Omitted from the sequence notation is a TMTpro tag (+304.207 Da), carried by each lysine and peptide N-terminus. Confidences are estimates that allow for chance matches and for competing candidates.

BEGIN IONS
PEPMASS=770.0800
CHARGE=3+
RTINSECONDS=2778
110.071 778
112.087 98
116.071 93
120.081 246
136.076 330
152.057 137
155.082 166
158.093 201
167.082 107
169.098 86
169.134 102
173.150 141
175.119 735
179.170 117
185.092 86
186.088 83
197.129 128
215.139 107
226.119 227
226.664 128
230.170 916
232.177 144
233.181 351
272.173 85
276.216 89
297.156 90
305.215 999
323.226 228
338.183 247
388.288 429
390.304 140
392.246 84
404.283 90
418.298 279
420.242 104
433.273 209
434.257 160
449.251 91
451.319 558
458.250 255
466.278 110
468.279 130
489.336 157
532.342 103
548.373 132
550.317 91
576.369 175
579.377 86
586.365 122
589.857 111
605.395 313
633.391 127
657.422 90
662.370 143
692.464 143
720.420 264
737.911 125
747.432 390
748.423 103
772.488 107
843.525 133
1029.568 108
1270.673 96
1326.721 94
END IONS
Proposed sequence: IGGTNVQGM[+15.9949]TSEQVAQVLR
How sure: very likely, 90%
Modifications: oxidation on M9
Elemental formula: C90[13C]7H167N27[15N]2O33S
Monoisotopic mass: 2307.2177 Da
Share of listed intensity explained: 28%
Measured neutral mass: 2307.218 Da
Peak labels: cleaved tag (305.215), y1 (175.119), b5 (747.432), a4 (605.395), b1 (418.298), y1-NH3 (158.093), a1 (390.304), b4 (633.391), y5 (586.365), y9 (1029.568), b3 (532.342), immonium R-NH3 (112.087), y12-CH4SO (1270.673)

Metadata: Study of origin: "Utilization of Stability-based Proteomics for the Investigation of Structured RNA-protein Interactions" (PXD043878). Origin (species): Homo sapiens. Proteins were subjected to digestion with trypsin. The mass spectrometer used was Orbitrap Exploris 480, with HCD as the fragmentation method.